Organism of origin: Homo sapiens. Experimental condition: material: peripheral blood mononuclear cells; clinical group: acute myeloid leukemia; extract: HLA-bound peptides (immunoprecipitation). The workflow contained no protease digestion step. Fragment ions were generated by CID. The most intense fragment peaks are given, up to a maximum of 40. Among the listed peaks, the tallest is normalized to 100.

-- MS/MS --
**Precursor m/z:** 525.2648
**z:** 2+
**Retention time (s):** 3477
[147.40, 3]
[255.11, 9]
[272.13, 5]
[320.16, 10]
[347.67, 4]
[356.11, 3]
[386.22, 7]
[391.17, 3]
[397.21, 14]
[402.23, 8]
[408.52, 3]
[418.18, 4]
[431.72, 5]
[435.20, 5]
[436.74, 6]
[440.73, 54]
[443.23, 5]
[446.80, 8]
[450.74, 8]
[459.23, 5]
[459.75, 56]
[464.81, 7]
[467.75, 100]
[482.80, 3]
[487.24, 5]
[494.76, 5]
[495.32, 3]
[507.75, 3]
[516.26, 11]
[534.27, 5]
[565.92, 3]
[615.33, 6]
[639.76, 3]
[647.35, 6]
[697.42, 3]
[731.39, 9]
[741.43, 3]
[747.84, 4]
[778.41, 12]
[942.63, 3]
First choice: DRMIVREM (prob. 99%)
Mods: none; Molecular formula: C42H76N14O13S2; Theoretical neutral mass: 1048.5158 Da; Precursor mass error: -0.7 ppm; Backbone bonds with an ion: 7 of 7; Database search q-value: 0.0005; Residues the ladder does not order: none
Annotation:
* 255.11 = b2-NH3
* 272.13 = b2
* 386.22 = b6²⁺
* 418.18 = y3-NH3
* 435.20 = y3
* 450.74 = b7²⁺
* 459.23 = y7-NH3²⁺
* 467.75 = y7²⁺
* 516.26 = b4
* 534.27 = y4
* 615.33 = b5
* 647.35 = y5